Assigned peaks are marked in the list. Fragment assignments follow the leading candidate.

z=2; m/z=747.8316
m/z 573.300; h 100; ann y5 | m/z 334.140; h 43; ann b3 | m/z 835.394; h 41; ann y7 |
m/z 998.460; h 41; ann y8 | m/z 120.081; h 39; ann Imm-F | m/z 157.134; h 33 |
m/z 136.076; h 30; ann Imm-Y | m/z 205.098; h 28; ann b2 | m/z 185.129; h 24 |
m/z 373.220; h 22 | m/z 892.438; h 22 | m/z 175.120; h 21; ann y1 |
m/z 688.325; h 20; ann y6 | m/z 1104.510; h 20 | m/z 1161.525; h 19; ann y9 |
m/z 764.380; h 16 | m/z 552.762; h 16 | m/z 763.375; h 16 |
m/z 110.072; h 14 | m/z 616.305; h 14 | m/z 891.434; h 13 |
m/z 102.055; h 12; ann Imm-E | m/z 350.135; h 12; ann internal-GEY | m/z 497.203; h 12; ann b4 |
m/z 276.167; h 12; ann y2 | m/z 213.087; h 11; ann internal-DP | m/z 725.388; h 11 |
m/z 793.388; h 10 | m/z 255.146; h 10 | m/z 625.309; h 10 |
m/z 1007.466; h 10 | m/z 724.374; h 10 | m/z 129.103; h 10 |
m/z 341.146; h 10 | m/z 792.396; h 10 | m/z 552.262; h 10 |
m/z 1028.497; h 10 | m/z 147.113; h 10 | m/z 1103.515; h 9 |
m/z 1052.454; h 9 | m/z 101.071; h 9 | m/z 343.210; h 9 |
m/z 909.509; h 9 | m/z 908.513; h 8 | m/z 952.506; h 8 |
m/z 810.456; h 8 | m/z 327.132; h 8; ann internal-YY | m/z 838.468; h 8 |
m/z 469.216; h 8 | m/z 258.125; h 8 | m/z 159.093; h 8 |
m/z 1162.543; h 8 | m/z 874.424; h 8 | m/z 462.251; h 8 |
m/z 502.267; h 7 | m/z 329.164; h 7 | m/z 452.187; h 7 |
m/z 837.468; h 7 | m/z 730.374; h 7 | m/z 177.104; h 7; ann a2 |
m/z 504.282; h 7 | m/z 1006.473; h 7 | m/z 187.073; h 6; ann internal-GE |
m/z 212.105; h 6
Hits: {"FGEYYFDPAETR": 0.99}
Modifications: none
Chemical formula: C70H91N15O22
Calculated mass: 1493.6463 Da
Mass error: +1.6 ppm
Bond coverage: 8 of 11
Source protein: Sulfate adenylyltransferase (sat, A0ABT6T9I5)
Position in protein: 169-180
Measured neutral mass: 1493.649 Da
Order not fixed by the main ion series: F1-G2, P8-E10

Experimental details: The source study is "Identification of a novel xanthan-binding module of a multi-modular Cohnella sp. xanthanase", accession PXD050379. Sample from Cohnella sp. Recorded for this sample: strain: 56 VKM B-36720; genome: JAZDQE000000000; material: culture supernatant (secretome); extract: in-gel tryptic digest. Proteolysis: trypsin. MS/MS on Q Exactive HF, fragmentation by HCD.